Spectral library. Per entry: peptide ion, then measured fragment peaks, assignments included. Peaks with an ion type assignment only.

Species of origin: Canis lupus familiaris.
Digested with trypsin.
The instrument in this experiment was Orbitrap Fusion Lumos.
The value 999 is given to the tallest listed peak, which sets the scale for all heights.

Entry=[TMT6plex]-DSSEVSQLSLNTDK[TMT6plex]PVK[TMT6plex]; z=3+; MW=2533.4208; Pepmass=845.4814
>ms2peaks
- 216.098  73 "internal-SQ"
- 230.170  820 "intact tag"
- 345.197  213 "b1"
- 376.276  381 "y1"
- 404.235  79 "a2"
- 432.229  96 "b2"
- 519.261  106 "b3"
- 572.397  689 "y3"
- 620.309  99 "a4"
- 648.304  574 "b4"
- 719.377  101 "a5"
- 747.373  390 "b5"
- 816.394  108 "b6-H2O"
- 834.405  283 "b6"
- 839.476  81 "precursor-H2O(3+)"
- 929.655  999 "y4"
- 934.471  75 "a7"
- 944.455  93 "b7-H2O"
- 962.464  304 "b7"
- 1044.683  68 "y5"
- 1075.548  239 "b8"
- 1144.575  102 "b9-H2O"
- 1145.734  67 "y6"
- 1162.580  135 "b9"
- 1259.773  191 "y7"
- 1459.891  159 "y9"
- 1605.781  188 "b13"
- 1788.070  106 "y12"
- 1963.039  124 "b14"
$$$$
Certainty: almost certain

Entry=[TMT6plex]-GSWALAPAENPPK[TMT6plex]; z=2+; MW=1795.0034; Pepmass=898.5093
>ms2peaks
- 230.170  535 "intact tag"
- 298.139  149 "internal-PAE"
- 374.223  158 "b2"
- 376.276  527 "y1"
- 473.328  222 "y2"
- 532.307  278 "a3"
- 552.374  154 "y3-H2O"
- 560.303  444 "b3"
- 570.382  999 "y3"
- 631.340  891 "b4"
- 684.426  195 "y4"
- 744.424  897 "b5"
- 815.462  804 "b6"
- 981.559  369 "y7"
- 1112.597  206 "b9"
- 1226.632  155 "b10"
$$$$
Certainty: almost certain

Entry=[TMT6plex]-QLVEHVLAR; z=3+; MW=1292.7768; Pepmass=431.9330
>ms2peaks
- 110.071  755 "imm H"
- 158.092  104 "y1-NH3"
- 175.118  457 "y1"
- 229.129  162 "y2-NH3"
- 230.170  274 "intact tag"
- 246.156  96 "y2"
- 249.098  107 "internal-EH-H2O"
- 267.108  112 "internal-EH"
- 298.187  132 "y5(2+)"
- 330.234  216 "a1"
- 342.214  65 "y3-NH3"
- 358.228  999 "b1"
- 366.177  84 "internal-VEH"
- 418.745  151 "b5(2+)"
- 443.318  115 "a2"
- 458.308  605 "y4"
- 471.313  983 "b2"
- 542.386  69 "a3"
- 570.381  434 "b3"
- 595.369  235 "y5"
- 671.428  127 "a4"
- 699.424  735 "b4"
- 724.412  171 "y6"
$$$$
Certainty: almost certain